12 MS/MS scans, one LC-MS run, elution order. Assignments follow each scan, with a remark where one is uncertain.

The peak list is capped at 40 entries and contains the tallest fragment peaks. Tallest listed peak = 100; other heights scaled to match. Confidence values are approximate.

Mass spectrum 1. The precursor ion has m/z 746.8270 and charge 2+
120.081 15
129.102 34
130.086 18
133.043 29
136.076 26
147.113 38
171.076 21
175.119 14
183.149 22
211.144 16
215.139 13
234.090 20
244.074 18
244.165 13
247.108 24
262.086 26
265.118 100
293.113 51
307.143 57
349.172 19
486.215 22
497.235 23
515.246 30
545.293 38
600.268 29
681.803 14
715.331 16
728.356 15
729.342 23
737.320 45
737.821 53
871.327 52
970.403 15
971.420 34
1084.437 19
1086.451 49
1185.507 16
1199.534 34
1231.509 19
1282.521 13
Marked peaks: 147.113 = y1 +K, 307.143 = y2 +C[Carbamidomethyl], 971.420 = y7, 486.215 = y7²⁺, 1086.451 = y8 +D, 1199.534 = y9 +L, 600.268 = y9²⁺, 681.803 = y10²⁺ +Y, 293.113 = b2 +EY, 1185.507 = b9, 129.102 = y1-H2O, 130.086 = y1-NH3, 265.118 = a2, 737.320 = parent-H2O²⁺, 133.043 = Imm-C(cam), 136.076 = Imm-Y, 737.821 = parent-H2O²⁺ 13C
Peptide call: EYLDSYREEC[Carbamidomethyl]K selected as M+1 [99%]

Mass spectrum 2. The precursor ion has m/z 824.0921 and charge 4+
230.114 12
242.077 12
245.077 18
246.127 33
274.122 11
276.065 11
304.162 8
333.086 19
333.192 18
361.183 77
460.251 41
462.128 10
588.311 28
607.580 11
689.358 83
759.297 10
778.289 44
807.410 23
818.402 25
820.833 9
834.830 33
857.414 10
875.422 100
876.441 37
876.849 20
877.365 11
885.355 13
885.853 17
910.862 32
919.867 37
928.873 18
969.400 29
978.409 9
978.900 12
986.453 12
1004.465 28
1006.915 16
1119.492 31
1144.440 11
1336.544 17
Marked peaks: 304.162 = y2 +ER, 361.183 = y3 +G, 460.251 = y4 +V, 588.311 = y5 +Q, 689.358 = y6 +T, 818.402 = y7 +E, 875.422 = y8 +G, 1004.465 = y9 +E, 1119.492 = y10 +D, 1336.544 = y12 +GC[Carbamidomethyl], 274.122 = b2 +C[Carbamidomethyl]I, 778.289 = b13²⁺, 834.830 = b14²⁺ +I, 885.355 = b15²⁺ +T, 928.873 = b16²⁺ +S, 978.409 = b17²⁺ +V, 1006.915 = b18²⁺ +G, 1144.440 = b20²⁺ +C[Carbamidomethyl]D, 857.414 = y8-H2O, 986.453 = y9-H2O, 919.867 = b16-H2O²⁺, 969.400 = b17-H2O²⁺, 246.127 = a2, 230.114 = int(TQ), 245.077 = int(DE), 276.065 = int(C[Carbamidomethyl]D), 333.086 = int(GC[Carbamidomethyl]D), 462.128 = int(C[Carbamidomethyl]DEG), 885.853 = b15²⁺ 13C
Peptide call: C[Carbamidomethyl]IC[Carbamidomethyl]DEGHSGHLC[Carbamidomethyl]EITSVGC[Carbamidomethyl]DEGETQVGER selected as M+2 [99%]

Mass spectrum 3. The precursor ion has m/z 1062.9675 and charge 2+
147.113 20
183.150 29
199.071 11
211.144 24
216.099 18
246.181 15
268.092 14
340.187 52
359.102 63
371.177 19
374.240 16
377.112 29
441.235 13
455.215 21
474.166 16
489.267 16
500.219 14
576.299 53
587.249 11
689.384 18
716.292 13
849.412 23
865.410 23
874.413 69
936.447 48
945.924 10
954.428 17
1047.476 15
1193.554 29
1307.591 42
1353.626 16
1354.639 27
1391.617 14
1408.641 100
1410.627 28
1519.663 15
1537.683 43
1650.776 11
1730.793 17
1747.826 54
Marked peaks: 147.113 = y1 +K, 246.181 = y2 +V, 374.240 = y3 +Q, 489.267 = y4 +D, 576.299 = y5 +S, 689.384 = y6 +L, 849.412 = y7 +C[Carbamidomethyl], 936.447 = y8 +S, 1193.554 = y10 +EQ, 1307.591 = y11 +N, 1408.641 = y12 +T, 1537.683 = y13 +E, 1650.776 = y14 +L, 1747.826 = y15 +P, 874.413 = y15²⁺, 954.428 = y16²⁺ +C[Carbamidomethyl], 377.112 = b3 +DTC[Carbamidomethyl], 474.166 = b4 +P, 587.249 = b5 +L, 716.292 = b6 +E, 1047.476 = y9-NH3, 1391.617 = y12-NH3, 1519.663 = y13-H2O, 1730.793 = y15-NH3, 865.410 = y15-H2O²⁺, 945.924 = y16-NH3²⁺, 199.071 = b2-H2O, 359.102 = b3-H2O, 183.150 = int(PL-CO), 211.144 = int(PL), 216.099 = int(TN), 340.187 = int(PLE), 371.177 = int(C[Carbamidomethyl]PL), 441.235 = int(PLET), 500.219 = int(C[Carbamidomethyl]PLE)
Peptide call: DTC[Carbamidomethyl]PLETNEQSC[Carbamidomethyl]LSDQVK selected as M+1 [99%]

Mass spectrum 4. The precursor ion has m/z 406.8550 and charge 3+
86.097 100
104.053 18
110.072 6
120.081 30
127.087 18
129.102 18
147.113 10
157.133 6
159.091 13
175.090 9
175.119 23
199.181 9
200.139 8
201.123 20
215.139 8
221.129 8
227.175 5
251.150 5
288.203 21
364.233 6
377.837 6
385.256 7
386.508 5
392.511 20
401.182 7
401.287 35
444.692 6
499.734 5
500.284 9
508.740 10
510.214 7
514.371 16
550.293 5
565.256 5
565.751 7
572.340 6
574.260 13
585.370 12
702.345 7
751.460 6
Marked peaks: 147.113 = y1 +K, 508.740 = y9²⁺, 574.260 = y10²⁺ +M, 129.102 = y1-H2O, 499.734 = y9-H2O²⁺, 565.256 = y10-H2O²⁺, 565.751 = y10-NH3²⁺, 175.090 = a2, 401.182 = parent-NH3³⁺, 86.097 = Imm-L/I, 104.053 = Imm-M, 120.081 = Imm-F
Peptide call: AMNTEGIVAFK and a calcium ion in place of two protons (+37.947 Da), position not fixed by the fragments [30%]

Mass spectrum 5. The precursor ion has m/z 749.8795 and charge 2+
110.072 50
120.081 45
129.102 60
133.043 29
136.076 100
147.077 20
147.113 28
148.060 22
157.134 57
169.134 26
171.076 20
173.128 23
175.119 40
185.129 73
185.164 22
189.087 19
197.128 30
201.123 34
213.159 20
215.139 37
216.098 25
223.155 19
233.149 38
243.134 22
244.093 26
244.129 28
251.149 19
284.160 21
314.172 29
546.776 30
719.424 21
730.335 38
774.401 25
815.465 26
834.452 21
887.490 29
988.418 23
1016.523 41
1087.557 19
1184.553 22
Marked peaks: 233.149 = y2 +TL, 251.149 = b2 +HI, 719.424 = b6, 834.452 = b7 +D, 546.776 = b10²⁺ +GNS, 215.139 = y2-H2O, 223.155 = a2, 110.072 = Imm-H
Peptide call: HILNQLDGNSSSTL [80%]

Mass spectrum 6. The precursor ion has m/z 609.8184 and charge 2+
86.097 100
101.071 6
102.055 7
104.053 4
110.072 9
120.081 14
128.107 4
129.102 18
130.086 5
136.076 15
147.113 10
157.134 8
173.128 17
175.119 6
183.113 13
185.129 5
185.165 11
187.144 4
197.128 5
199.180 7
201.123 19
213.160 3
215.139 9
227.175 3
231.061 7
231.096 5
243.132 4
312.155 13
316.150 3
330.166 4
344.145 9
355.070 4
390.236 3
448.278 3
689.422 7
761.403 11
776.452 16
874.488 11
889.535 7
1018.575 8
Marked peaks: 147.113 = y1 +K, 390.236 = y3 +KD, 761.403 = y6 +EEL, 874.488 = y7 +I, 231.061 = b2 +DD, 344.145 = b3 +I, 129.102 = y1-H2O, 130.086 = y1-NH3, 316.150 = a3, 86.097 = Imm-L/I, 102.055 = Imm-E
Peptide call: DDIIEELKDK selected as M+1 [99%]

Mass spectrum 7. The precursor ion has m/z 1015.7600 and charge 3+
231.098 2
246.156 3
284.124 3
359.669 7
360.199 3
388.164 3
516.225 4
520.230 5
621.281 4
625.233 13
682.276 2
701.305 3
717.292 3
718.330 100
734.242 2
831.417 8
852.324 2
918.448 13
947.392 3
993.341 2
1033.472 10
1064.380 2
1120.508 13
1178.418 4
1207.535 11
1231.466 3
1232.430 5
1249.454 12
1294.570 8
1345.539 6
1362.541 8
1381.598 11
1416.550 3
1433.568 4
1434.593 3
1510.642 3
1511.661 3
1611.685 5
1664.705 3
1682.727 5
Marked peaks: 246.156 = y2 +AR, 360.199 = y3 +N, 520.230 = y4 +C[Carbamidomethyl], 621.281 = y5 +T, 718.330 = y6 +P, 359.669 = y6²⁺, 831.417 = y7 +L, 918.448 = y8 +S, 1033.472 = y9 +D, 1120.508 = y10 +S, 1207.535 = y11 +S, 1294.570 = y12 +S, 1381.598 = y13 +S, 1510.642 = y14 +E, 1611.685 = y15 +T, 1682.727 = y16 +A, 388.164 = b4, 516.225 = b5 +Q, 993.341 = b9, 1064.380 = b10 +A, 1178.418 = b11 +N, 1249.454 = b12 +A, 1362.541 = b13 +I, 1433.568 = b14 +A, 701.305 = y6-NH3, 1664.705 = y16-H2O, 1232.430 = b12-NH3, 1416.550 = b14-NH3, 231.098 = int(TE)
Peptide call: GGLC[Carbamidomethyl]QSC[Carbamidomethyl]DDANAIATESSSSDSLPTC[Carbamidomethyl]NAR selected as M+1 [99%]

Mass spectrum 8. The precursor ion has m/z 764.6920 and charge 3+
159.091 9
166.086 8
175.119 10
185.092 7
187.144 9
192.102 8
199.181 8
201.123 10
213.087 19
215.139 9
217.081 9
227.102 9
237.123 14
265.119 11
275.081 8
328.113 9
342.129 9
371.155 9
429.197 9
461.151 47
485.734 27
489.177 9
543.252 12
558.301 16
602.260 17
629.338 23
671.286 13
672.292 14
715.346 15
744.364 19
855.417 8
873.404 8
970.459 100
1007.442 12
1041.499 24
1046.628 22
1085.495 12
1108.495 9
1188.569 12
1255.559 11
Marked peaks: 175.119 = y1 +R, 558.301 = y6, 629.338 = y7 +A, 744.364 = y8 +D, 873.404 = y9 +E, 970.459 = y10 +P, 485.734 = y10²⁺, 1041.499 = y11 +A, 1188.569 = y12 +F, 275.081 = b2 +C[Carbamidomethyl]N, 489.177 = b4 +VD, 602.260 = b5 +I, 715.346 = b6 +I, 1085.495 = b10-H2O, 201.123 = int(IS), 217.081 = int(SE), 227.102 = int(PE), 342.129 = int(PED)
Peptide call: C[Carbamidomethyl]NVDIISEATFAPEDAGPTGAR selected as M+1 [99%]

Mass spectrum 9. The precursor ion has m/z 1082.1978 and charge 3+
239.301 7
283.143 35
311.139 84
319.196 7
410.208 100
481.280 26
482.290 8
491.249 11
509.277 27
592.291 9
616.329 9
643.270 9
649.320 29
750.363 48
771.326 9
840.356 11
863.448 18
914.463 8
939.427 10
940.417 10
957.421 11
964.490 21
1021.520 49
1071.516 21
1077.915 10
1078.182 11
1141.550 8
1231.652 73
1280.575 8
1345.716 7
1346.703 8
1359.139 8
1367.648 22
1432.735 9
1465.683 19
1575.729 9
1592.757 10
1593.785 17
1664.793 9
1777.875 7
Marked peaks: 319.196 = y3 +TAK, 491.249 = y5 +GD, 592.291 = y6 +T, 649.320 = y7 +G, 750.363 = y8 +T, 863.448 = y9 +L, 964.490 = y10 +T, 1021.520 = y11 +G, 1231.652 = y13 +PL, 616.329 = y13²⁺, 1345.716 = y14 +N, 1432.735 = y15 +S, 1592.757 = y16 +C[Carbamidomethyl], 311.139 = b2 +YF, 410.208 = b3 +V, 509.277 = b4 +V, 1465.683 = b14, 1575.729 = y16-NH3, 283.143 = a2, 481.280 = a4
Peptide call: YFVVPGASNTDQSVLAC[Carbamidomethyl]SNPLGTLTGTGDTAK selected as M+3 [95%]

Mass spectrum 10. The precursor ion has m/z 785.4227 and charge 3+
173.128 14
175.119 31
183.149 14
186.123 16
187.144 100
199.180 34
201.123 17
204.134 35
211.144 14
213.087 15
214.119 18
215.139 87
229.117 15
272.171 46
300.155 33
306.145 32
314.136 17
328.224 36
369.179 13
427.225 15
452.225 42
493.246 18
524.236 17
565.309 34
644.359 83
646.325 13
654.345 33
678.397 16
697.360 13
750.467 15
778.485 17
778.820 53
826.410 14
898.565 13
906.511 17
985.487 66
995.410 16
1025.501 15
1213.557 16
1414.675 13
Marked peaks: 204.134 = y2 +GK, 644.359 = y6, 985.487 = y9 +PED, 493.246 = y9²⁺, 215.139 = b2 +TI, 328.224 = b3 +I, 186.123 = y2-H2O, 187.144 = a2, 300.155 = int(LDA), 314.136 = int(DPT)
Peptide call: TIILDAVTISLNNPEDPTLEGK selected as M+1 [90%]

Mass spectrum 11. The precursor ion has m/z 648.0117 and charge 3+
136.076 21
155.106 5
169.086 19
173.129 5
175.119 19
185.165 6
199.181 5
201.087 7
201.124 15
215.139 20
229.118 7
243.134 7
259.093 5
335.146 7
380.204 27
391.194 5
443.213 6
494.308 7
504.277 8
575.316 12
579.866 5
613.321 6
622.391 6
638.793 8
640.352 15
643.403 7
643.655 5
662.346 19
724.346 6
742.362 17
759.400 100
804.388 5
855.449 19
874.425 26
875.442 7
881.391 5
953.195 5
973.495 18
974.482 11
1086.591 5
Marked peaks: 175.119 = y1 +R, 391.194 = y3 +SE, 504.277 = y4 +L, 575.316 = y5 +A, 662.346 = y6 +S, 759.400 = y7 +P, 380.204 = y7²⁺, 874.425 = y8 +D, 973.495 = y9 +V, 243.134 = b2 +EL, 443.213 = b4 +AE, 742.362 = b7 +EIG, 855.449 = b8 +L, 724.346 = b7-H2O, 215.139 = a2, 173.129 = int(LS-CO), 201.087 = int(AE), 201.124 = int(LS), 259.093 = int(EE)
Peptide call: ELAEEIGLIVDPSALSER selected as M+1 [99%]

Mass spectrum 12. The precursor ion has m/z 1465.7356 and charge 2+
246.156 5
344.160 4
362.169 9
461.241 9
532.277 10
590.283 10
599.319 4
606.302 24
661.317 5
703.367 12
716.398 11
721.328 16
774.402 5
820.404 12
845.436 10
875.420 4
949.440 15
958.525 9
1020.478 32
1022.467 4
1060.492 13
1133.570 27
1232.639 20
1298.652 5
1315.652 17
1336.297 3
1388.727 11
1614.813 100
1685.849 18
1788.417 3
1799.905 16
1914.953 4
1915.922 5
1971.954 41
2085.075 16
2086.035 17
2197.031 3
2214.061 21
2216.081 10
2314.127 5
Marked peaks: 246.156 = y2 +AR, 606.302 = y5 +C[Carbamidomethyl]TV, 721.328 = y6 +D, 820.404 = y7 +V, 949.440 = y8 +E, 1020.478 = y9 +A, 1133.570 = y10 +I, 1232.639 = y11 +V, 1388.727 = y13 +GV, 1614.813 = y15 +PE, 1685.849 = y16 +A, 1799.905 = y17 +N, 1914.953 = y18 +D, 1971.954 = y19 +G, 2214.061 = y21 +EL, 716.398 = b7, 845.436 = b8 +E, 958.525 = b9 +L, 1315.652 = b13, 2197.031 = y21-NH3, 599.319 = b6-H2O, 344.160 = int(PTY-H2O), 362.169 = int(PTY), 461.241 = int(PTYV), 590.283 = int(PTYVE), 703.367 = int(PTYVEL)
Peptide call: ALAPTYVELGDNAPEGVVIAEVDC[Carbamidomethyl]TVAR selected as M+1 [99%]

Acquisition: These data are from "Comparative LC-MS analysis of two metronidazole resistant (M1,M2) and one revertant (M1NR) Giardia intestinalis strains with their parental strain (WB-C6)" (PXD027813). The specimen is from Giardia lamblia ATCC 50803. The peptides come from proteins digested with trypsin. Note that the data were acquired on Q Exactive Plus with HCD fragmentation.